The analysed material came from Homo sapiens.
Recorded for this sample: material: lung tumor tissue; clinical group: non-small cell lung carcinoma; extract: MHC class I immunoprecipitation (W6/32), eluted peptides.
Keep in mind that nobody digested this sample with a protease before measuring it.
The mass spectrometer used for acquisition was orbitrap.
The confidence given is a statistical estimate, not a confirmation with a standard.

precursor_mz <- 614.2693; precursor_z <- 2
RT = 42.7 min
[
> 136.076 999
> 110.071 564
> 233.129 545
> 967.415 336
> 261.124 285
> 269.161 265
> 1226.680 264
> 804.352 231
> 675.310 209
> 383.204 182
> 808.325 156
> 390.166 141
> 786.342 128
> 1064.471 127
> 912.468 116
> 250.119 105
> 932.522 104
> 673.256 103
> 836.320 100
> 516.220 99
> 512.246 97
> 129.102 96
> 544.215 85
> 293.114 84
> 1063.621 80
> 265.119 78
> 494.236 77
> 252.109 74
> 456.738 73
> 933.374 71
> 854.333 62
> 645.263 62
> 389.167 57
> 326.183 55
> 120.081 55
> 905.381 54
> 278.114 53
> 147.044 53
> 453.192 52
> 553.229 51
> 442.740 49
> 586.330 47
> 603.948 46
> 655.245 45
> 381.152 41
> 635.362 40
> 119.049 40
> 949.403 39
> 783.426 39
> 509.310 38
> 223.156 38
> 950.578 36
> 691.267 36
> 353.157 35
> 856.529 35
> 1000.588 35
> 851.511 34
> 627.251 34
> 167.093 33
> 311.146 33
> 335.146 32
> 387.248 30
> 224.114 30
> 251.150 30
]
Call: YPYEYEGGHI (0.99)
Formula: C58H74N12O18
Bonds covered: 8 of 9
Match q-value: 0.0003
Observed mass: 1226.524 Da
Stretches of unproven order: H9-I10
Fragment annotation: 110.07 is imm(H), 136.08 is imm(Y), 233.13 is a2, 251.15 is y2-H2O, 252.11 is GGH internal, 261.12 is b2, 265.12 is YE-CO internal, 269.16 is y2, 293.11 is YE internal, 326.18 is y3, 381.15 is EGGH internal, 383.20 is y4, 390.17 is PYE internal, 494.24 is y5-H2O, 512.25 is y5, 553.23 is b4, 675.31 is y6, 786.34 is y7-H2O, 804.35 is y7, 949.40 is y8-H2O, 967.42 is y8, 1064.47 is y9